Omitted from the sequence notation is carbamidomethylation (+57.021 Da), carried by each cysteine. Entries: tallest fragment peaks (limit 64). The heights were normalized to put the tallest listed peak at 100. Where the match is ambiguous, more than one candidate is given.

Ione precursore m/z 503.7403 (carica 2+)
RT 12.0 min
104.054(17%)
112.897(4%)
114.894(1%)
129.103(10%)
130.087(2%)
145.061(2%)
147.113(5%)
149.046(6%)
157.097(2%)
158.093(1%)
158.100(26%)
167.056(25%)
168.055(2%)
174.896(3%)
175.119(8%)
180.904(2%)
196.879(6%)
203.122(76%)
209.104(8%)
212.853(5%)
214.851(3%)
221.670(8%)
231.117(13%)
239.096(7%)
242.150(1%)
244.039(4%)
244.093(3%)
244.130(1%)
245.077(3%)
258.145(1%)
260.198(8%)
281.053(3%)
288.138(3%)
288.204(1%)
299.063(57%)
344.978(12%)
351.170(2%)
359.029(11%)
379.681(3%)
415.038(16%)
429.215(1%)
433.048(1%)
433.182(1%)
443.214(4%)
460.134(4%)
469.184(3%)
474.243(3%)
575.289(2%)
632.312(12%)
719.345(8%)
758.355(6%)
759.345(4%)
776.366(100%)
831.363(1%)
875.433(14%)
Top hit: MVGSGTNNAR (0.99)
Modified residues: none
Mass error: -0.1 ppm
Intensity explained: 54%
From protein: 26S proteasome non-ATPase regulatory subunit 2 (PSMD2, Q13200)
Protein positions: 731-740
Species: Homo sapiens
Measured neutral mass: 1005.466 Da
Matched peaks:
104.054(17%) = immonium M
112.897(4%) = ?
114.894(1%) = ?
129.103(10%) = internal-VG-CO
130.087(2%) = ?
145.061(2%) = internal-GS
147.113(5%) = ?
149.046(6%) = ?
157.097(2%) = internal-VG
158.093(1%) = y1-NH3
158.100(26%) = ?
167.056(25%) = ?
168.055(2%) = ?
174.896(3%) = ?
175.119(8%) = y1
180.904(2%) = ?
196.879(6%) = ?
203.122(76%) = a2
209.104(8%) = ?
212.853(5%) = ?
214.851(3%) = ?
221.670(8%) = ?
231.117(13%) = b2
239.096(7%) = ?
242.150(1%) = ?
244.039(4%) = ?
244.093(3%) = ?
244.130(1%) = internal-VGS
245.077(3%) = ?
258.145(1%) = ?
260.198(8%) = ?
281.053(3%) = ?
288.138(3%) = b3
288.204(1%) = ?
299.063(57%) = ?
344.978(12%) = ?
351.170(2%) = y7-H2O++
359.029(11%) = ?
379.681(3%) = y8-H2O++
415.038(16%) = ?
429.215(1%) = y9-H2O++
433.048(1%) = ?
433.182(1%) = ?
443.214(4%) = ?
460.134(4%) = ?
469.184(3%) = ?
474.243(3%) = y4
575.289(2%) = y5
632.312(12%) = y6
719.345(8%) = y7
758.355(6%) = y8-H2O
759.345(4%) = y8-NH3
776.366(100%) = y8
831.363(1%) = ?
875.433(14%) = y9

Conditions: The specimen is from Homo sapiens. Recorded for this sample: material: bladder tissue; method: LC-MS/MS, Q Exactive HF. MS/MS fragmentation: HCD.